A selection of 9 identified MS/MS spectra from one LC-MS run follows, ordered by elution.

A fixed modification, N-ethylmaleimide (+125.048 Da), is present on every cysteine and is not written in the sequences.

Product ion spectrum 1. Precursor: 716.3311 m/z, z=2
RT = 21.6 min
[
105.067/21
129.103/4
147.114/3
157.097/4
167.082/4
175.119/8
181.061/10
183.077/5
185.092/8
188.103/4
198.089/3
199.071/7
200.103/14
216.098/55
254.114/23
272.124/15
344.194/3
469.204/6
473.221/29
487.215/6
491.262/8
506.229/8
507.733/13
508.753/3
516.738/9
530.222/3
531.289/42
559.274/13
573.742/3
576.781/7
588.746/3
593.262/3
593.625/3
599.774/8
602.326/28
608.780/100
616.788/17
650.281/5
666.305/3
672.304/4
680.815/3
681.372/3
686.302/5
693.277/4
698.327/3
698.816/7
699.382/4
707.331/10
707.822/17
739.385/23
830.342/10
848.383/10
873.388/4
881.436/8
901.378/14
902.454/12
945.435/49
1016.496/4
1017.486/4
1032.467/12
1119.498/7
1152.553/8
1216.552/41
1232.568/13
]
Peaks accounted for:
* 147.11 = y1 +K
* 506.23 = y4 +PM[Oxidation]D
* 593.26 = y5 +S
* 650.28 = y6 +G
* 848.38 = y8 +PT
* 945.44 = y9 +P
* 473.22 = y9²⁺
* 1032.47 = y10 +S
* 516.74 = y10²⁺
* 1119.50 = y11 +S
* 1216.55 = y12 +P
* 608.78 = y12²⁺
* 216.10 = b2 +SQ
* 487.22 = b5 +PSS
* 129.10 = y1-H2O
* 881.44 = y9-CH4SO
* 507.73 = y10-H2O²⁺
* 1152.55 = y12-CH4SO
* 576.78 = y12-CH4SO²⁺
* 599.77 = y12-H2O²⁺
* 198.09 = b2-H2O
* 199.07 = b2-NH3
* 469.20 = b5-H2O
* 188.10 = a2
* 157.10 = internal PS-CO
* 167.08 = internal PS-H2O
* 185.09 = internal PS
* 254.11 = internal PSS-H2O
* 272.12 = internal PSS
Shortlist:
* SQPSSPPTGSPM[Oxidation]DK, probable, 90%
Modified residues: oxidation on M12 | Precursor error: +9.0 ppm

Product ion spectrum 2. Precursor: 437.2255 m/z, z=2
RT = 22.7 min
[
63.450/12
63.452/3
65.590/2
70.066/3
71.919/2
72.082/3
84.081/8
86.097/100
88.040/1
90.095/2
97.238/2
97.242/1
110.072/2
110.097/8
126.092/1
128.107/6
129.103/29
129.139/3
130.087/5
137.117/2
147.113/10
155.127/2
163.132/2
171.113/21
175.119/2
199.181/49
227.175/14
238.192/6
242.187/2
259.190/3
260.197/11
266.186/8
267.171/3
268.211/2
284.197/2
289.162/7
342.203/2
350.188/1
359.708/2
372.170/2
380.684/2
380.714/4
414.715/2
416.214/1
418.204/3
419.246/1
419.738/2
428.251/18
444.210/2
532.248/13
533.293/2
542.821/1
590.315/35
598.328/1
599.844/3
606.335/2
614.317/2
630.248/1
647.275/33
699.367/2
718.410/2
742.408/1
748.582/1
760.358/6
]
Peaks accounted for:
* 175.12 = y1 +R
* 289.16 = y3 +GG
* 418.20 = y4 +E
* 532.25 = y5 +N
* 647.28 = y6 +D
* 760.36 = y7 +L
* 380.68 = y7²⁺
* 227.18 = b2 +LL
* 342.20 = b3 +D
* 630.25 = y6-NH3
* 372.17 = y7-NH3²⁺
* 199.18 = a2
* 86.10 = imm. L/I
* 88.04 = imm. D
Shortlist:
* LLDNEGGR, secure, 99%
Modified residues: none | Precursor error: +1.4 ppm

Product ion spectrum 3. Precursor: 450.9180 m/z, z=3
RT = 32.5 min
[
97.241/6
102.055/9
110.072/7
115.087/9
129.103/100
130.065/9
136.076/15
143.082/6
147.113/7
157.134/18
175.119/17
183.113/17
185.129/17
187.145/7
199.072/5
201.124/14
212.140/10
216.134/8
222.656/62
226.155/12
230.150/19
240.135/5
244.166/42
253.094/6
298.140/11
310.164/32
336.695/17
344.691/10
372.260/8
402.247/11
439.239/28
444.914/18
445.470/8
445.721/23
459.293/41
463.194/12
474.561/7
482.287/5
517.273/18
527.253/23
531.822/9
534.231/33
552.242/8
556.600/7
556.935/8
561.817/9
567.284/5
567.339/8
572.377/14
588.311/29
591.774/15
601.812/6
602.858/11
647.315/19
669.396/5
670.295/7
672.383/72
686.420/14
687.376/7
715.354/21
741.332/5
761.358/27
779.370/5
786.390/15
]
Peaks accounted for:
* 147.11 = y1 +K
* 244.17 = y2 +P
* 372.26 = y3 +K
* 459.29 = y4 +S
* 230.15 = y4²⁺
* 572.38 = y5 +L
* 686.42 = y6 +N
* 561.82 = y10²⁺
* 552.24 = b5
* 779.37 = b7 +IN
* 129.10 = y1-H2O
* 226.16 = y2-H2O
* 669.40 = y6-NH3
* 463.19 = b4-H2O
* 534.23 = b5-H2O
* 647.32 = b6-H2O
* 761.36 = b7-H2O
* 102.06 = a1
* 201.12 = a2
* 444.91 = precursor-H2O³⁺
* 110.07 = imm. H
Shortlist:
* EVDHAINLSKPK, secure, 99%
Modified residues: none | Precursor error: +1.4 ppm

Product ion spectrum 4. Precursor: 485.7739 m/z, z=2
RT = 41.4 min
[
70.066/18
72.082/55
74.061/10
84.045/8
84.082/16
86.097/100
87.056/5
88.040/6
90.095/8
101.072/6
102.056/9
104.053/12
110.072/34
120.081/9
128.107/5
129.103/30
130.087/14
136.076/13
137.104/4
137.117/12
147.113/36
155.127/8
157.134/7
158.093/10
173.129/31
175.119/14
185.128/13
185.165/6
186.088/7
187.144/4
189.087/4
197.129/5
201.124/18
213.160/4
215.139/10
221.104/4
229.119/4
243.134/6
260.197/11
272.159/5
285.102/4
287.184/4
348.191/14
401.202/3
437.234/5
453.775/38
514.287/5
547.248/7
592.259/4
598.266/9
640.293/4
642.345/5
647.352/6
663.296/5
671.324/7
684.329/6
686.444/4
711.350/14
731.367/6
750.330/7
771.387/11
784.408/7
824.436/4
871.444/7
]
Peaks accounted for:
* 147.11 = y1 +K
* 260.20 = y2 +I
* 686.44 = y6
* 285.10 = b2 +HM[Oxidation]
* 598.27 = b5 +EIA
* 711.35 = b6 +I
* 824.44 = b7 +I
* 129.10 = y1-H2O
* 130.09 = y1-NH3
* 221.10 = b2-CH4SO
* 647.35 = b6-CH4SO
* 453.78 = precursor-CH4SO²⁺
* 84.05 = imm. E-H2O
* 84.08 = imm. K-NH3
* 86.10 = imm. L/I
* 102.06 = imm. E
* 104.05 = imm. M
* 110.07 = imm. H
Shortlist:
* HM[Oxidation]EIAIIK, secure, 98%
Modified residues: oxidation on M2 | Precursor error: +1.6 ppm

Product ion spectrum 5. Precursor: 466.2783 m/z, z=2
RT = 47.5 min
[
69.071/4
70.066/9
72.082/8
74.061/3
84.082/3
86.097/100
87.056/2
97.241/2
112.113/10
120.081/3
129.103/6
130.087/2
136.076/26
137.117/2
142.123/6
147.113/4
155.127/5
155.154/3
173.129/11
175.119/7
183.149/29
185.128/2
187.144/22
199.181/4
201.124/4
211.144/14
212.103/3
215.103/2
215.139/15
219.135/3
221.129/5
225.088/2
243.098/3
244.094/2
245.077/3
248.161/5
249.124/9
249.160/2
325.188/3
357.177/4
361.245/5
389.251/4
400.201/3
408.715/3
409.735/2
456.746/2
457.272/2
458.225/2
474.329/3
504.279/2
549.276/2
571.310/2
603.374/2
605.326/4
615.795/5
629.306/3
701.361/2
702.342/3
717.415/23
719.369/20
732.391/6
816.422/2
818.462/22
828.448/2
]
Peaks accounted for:
* 147.11 = y1 +K
* 248.16 = y2 +T
* 361.25 = y3 +L
* 474.33 = y4 +L
* 603.37 = y5 +E
* 717.42 = y6 +N
* 818.46 = y7 +T
* 409.74 = y7²⁺
* 215.14 = b2 +IT
* 458.23 = b4 +NE
* 571.31 = b5 +L
* 129.10 = y1-H2O
* 130.09 = y1-NH3
* 187.14 = a2
* 457.27 = precursor-H2O²⁺
* 244.09 = internal NE
* 357.18 = internal NEL
* 74.06 = imm. T
* 84.08 = imm. K-NH3
* 86.10 = imm. L/I
* 87.06 = imm. N
Shortlist:
* ITNELLTK, secure, 99%
Modified residues: none | Precursor error: +3.7 ppm

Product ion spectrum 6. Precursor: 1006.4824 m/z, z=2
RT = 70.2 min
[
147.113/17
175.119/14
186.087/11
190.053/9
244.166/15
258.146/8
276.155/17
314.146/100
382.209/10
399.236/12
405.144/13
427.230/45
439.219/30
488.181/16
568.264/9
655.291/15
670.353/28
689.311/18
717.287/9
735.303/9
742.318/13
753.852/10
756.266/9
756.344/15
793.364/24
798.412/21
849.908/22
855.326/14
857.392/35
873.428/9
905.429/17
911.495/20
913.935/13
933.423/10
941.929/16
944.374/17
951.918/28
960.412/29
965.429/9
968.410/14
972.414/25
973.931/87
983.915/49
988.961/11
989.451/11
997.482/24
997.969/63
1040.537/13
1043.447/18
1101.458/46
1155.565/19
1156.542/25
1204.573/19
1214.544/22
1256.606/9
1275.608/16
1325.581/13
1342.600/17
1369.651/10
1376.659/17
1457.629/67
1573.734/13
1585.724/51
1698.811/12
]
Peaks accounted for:
* 147.11 = y1 +K
* 276.16 = y2 +E
* 439.22 = y3 +Y
* 568.26 = y4 +E
* 655.29 = y5 +S
* 756.34 = y6 +T
* 857.39 = y7 +T
* 972.41 = y8 +D
* 1101.46 = y9 +E
* 1214.54 = y10 +I
* 1342.60 = y11 +Q
* 1457.63 = y12 +D
* 1585.72 = y13 +K
* 793.36 = y13²⁺
* 1698.81 = y14 +I
* 849.91 = y14²⁺
* 913.94 = y15²⁺ +Q
* 186.09 = b2 +AN
* 314.15 = b3 +Q
* 427.23 = b4 +I
* 670.35 = b6 +KD
* 798.41 = b7 +Q
* 911.50 = b8 +I
* 1040.54 = b9 +E
* 1155.57 = b10 +D
* 1256.61 = b11 +T
* 1573.73 = b14 +TSE
* 933.42 = b16²⁺ +YE
* 258.15 = y2-H2O
* 1325.58 = y11-NH3
* 905.43 = y15-NH3²⁺
* 399.24 = a4
* 997.97 = precursor-NH3²⁺
Shortlist:
* ANQIKDQIEDTTSEYEK, secure, 99%
Modified residues: none | Precursor error: +6.0 ppm

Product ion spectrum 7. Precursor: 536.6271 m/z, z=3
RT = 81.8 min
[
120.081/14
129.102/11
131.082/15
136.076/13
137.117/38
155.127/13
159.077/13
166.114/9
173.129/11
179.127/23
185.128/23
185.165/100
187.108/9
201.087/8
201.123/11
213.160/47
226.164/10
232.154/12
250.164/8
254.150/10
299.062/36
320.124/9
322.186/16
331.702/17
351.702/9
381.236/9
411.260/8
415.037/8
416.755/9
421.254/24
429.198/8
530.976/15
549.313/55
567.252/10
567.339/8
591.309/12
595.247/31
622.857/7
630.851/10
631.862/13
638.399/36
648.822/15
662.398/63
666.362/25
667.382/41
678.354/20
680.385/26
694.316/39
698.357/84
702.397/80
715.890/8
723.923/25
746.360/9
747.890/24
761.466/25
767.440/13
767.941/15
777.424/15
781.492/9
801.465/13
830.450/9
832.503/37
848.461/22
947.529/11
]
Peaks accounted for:
* 702.40 = y6
* 351.70 = y6²⁺
* 801.47 = y7 +V
* 591.31 = y10²⁺ +NEH
* 648.82 = y11²⁺ +D
* 698.36 = y12²⁺ +V
* 747.89 = y13²⁺ +V
* 213.16 = b2 +IV
* 638.40 = y6-CH4SO
* 666.36 = y12-CH4SO²⁺
* 715.89 = y13-CH4SO²⁺
* 185.17 = a2
Shortlist:
* IVVDNEHVPLIM[Oxidation]GR, probable, 90%
Modified residues: oxidation on M12 | Precursor error: +5.8 ppm

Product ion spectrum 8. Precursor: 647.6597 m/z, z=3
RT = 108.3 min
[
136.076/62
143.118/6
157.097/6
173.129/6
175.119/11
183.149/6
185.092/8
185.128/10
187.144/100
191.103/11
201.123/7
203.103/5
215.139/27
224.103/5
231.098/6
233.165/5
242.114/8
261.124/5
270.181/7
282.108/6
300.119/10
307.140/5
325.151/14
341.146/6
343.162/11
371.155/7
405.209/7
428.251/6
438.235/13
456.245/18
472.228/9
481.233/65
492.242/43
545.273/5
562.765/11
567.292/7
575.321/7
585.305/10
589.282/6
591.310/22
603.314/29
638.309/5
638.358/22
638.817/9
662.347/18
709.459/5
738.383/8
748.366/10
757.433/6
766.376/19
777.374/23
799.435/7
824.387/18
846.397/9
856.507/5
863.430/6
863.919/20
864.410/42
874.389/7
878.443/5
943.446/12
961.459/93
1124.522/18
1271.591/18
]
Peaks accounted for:
* 175.12 = y1 +R
* 405.21 = y3 +TE
* 492.24 = y4 +S
* 591.31 = y5 +V
* 662.35 = y6 +A
* 777.37 = y7 +D
* 864.41 = y8 +S
* 961.46 = y9 +P
* 481.23 = y9²⁺
* 1124.52 = y10 +Y
* 562.77 = y10²⁺
* 1271.59 = y11 +F
* 863.92 = y16²⁺
* 215.14 = b2 +TI
* 456.25 = b5 +PGS
* 846.40 = y8-H2O
* 943.45 = y9-H2O
* 472.23 = y9-H2O²⁺
* 438.24 = b5-H2O
* 799.44 = b8-H2O
* 187.14 = a2
* 428.25 = a5
* 157.10 = internal PS-CO
* 185.09 = internal PS
* 203.10 = internal TE-CO
* 224.10 = internal PGS-H2O
* 231.10 = internal TE
* 242.11 = internal PGS
* 261.12 = internal YP
* 282.11 = internal PSD-H2O
* 300.12 = internal PSD
* 343.16 = internal PGST
* 371.16 = internal PSDA
* 603.31 = internal PGSTIF
* 136.08 = imm. Y
Shortlist:
* TIPGSTIFYPSDAVSTER, secure, 99%
Modified residues: none | Precursor error: +2.3 ppm

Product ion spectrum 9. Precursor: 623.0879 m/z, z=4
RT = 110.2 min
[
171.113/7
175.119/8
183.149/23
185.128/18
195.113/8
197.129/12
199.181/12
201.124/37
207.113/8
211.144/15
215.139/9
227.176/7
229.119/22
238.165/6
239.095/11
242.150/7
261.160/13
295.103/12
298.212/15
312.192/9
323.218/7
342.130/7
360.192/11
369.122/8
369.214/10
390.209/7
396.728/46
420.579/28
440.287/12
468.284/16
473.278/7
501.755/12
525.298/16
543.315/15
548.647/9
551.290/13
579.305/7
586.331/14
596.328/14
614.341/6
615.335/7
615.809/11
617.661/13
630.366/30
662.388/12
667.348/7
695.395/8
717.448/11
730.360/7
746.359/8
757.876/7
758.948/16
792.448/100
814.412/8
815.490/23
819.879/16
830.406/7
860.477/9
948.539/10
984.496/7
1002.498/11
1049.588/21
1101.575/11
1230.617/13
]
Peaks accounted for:
* 175.12 = y1 +R
* 596.33 = y5
* 695.40 = y6 +V
* 792.45 = y7 +P
* 396.73 = y7²⁺
* 948.54 = y9 +GV
* 1049.59 = y10 +T
* 525.30 = y10²⁺
* 630.37 = y12²⁺ +PI
* 420.58 = y12³⁺
* 1002.50 = b8
* 501.76 = b8²⁺
* 1101.58 = b9 +V
* 551.29 = b9²⁺
* 1230.62 = b10 +E
* 615.81 = b10²⁺
* 579.31 = y5-NH3
* 984.50 = b8-H2O
* 171.11 = internal AV
* 183.15 = internal PI-CO
* 185.13 = internal LA
* 197.13 = internal VP
* 201.12 = internal VE-CO
* 211.14 = internal PI
* 215.14 = internal IT
* 229.12 = internal VE
* 261.16 = internal FL
* 312.19 = internal PIT
* 369.21 = internal PITG
* 468.28 = internal PITGV
Shortlist:
* EKHEFFLAVEPITGVPVQVHGR, probable, 90%
Modified residues: none | Precursor error: -0.1 ppm

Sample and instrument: The specimen is from Drosophila melanogaster. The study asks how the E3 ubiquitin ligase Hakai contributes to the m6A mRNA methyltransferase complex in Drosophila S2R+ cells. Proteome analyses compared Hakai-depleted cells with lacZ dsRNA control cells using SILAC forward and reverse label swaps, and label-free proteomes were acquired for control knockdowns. S2R+ cells depleted by dsRNA over 6 days, MG132 for 6 h before RIPA lysis; SILAC heavy/light lysates mixed 1:1, in-gel trypsin digestion, C18 StageTips; LC-MS/MS on Q Exactive Plus, MaxQuant quantification. Recorded for this sample: strain: S2R+; material: cells; silac mix: Hakai knockdown (heavy) vs lacZ control knockdown (light), forward. The proteins underwent trypsin digestion. Peptides were fragmented with HCD and the spectra were recorded on Q Exactive Plus.